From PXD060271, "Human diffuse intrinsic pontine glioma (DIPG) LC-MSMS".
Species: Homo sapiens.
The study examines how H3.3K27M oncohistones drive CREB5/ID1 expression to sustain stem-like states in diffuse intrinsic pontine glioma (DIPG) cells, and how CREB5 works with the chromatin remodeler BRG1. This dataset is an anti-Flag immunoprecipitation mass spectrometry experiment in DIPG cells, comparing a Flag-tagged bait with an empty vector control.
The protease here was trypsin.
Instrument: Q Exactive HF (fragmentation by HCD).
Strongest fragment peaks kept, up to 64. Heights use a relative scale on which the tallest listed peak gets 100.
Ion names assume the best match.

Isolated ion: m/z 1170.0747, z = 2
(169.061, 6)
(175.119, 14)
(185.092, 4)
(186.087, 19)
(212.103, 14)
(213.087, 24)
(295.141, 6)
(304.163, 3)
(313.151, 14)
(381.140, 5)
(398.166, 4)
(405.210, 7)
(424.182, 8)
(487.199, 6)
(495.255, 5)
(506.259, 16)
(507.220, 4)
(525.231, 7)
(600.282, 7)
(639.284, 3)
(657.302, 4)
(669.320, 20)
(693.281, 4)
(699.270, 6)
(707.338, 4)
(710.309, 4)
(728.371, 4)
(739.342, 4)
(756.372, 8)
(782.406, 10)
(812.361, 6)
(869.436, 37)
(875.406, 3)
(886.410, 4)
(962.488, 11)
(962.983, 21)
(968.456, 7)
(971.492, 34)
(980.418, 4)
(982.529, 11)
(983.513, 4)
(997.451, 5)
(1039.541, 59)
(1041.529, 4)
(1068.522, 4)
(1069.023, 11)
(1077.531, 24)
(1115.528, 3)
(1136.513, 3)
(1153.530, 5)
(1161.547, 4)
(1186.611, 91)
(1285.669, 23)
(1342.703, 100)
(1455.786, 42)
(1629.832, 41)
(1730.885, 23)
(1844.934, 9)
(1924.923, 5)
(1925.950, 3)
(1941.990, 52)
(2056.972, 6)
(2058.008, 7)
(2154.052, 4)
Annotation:
1342.703,y12
1186.611,y10
1039.541,y9
1941.990,y17
1455.786,y13
1629.832,y14
869.436,y7
971.492,y17++
1077.531,y19++
213.087,int(PD)
1730.885,y15
1285.669,y11
962.983,y17-NH3++
669.320,y5
186.087,b2
506.259,y4
212.103,int(NP)
313.151,int(PNT)
175.119,y1
962.488,y17-H2O++
1069.023,y19-NH3++
982.529,y8
782.406,y6
1844.934,y16
424.182,int(NPDP)
600.282,int(PNTC[Propionamide]L)
525.231,int(PDPNT)
405.210,y3
295.141,int(PNT-H2O)
487.199,int(PNTC[Propionamide])
169.061,b2-NH3
381.140,b4-NH3
1153.530,b11
997.451,b9
1161.547,precursor-NH3++
1068.522,y19-H2O++
657.302,int(PNTC[Propionamide]LG)
2154.052,y19
185.092,int(PD-CO)
980.418,b9-NH3
693.281,b7-NH3
398.166,b4
710.309,b7
1136.513,b11-NH3
304.163,y2
Leading candidate: ANPDPNTC[Propionamide]LGVFGLSLYTTER
How sure: 99%
PTMs: propionamide on C8; Formula: C102H159N27O34S; Intensity explained: 90%; Bonds covered: 18 of 20; Organism: Homo sapiens; Order not fixed by the main ion series: A1-N2, P3-D4